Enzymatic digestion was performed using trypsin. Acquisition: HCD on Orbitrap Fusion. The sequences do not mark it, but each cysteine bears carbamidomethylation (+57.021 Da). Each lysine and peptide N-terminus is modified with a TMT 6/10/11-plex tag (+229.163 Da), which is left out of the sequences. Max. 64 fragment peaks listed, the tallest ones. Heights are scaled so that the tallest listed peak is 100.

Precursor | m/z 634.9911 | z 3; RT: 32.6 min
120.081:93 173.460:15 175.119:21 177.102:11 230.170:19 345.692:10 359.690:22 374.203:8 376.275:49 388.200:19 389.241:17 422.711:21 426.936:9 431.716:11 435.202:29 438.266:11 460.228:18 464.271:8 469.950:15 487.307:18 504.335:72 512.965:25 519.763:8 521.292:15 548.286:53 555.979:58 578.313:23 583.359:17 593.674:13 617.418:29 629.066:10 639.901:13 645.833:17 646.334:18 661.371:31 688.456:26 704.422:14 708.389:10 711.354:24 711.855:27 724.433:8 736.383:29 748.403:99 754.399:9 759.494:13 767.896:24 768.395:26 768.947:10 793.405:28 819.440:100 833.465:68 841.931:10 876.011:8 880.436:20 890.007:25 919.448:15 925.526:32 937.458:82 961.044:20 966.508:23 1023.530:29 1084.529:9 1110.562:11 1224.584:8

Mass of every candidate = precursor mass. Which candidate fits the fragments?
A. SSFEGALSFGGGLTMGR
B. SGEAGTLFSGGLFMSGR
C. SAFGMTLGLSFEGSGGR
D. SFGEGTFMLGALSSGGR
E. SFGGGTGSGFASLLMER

Candidate E, SFGGGTGSGFASLLMER. Looking at matched b and y ions, we get 2 for A, 1 for B, 1 for C, 4 for D and 17 for E.

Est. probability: 99%
Marked peaks:
m/z 175.119: y1
m/z 435.202: y3
m/z 548.286: y4
m/z 661.371: y5
m/z 748.403: y6
m/z 819.440: y7
m/z 966.508: y8
m/z 1023.530: y9
m/z 1110.562: y10
m/z 464.271: b2
m/z 521.292: b3
m/z 578.313: b4
m/z 736.383: b6
m/z 793.405: b7
m/z 880.436: b8
m/z 937.458: b9
m/z 1084.529: b10
m/z 919.448: b9-H2O
m/z 1224.584: b12-H2O
m/z 708.389: a6
m/z 120.081: F immonium
m/z 230.170: whole tag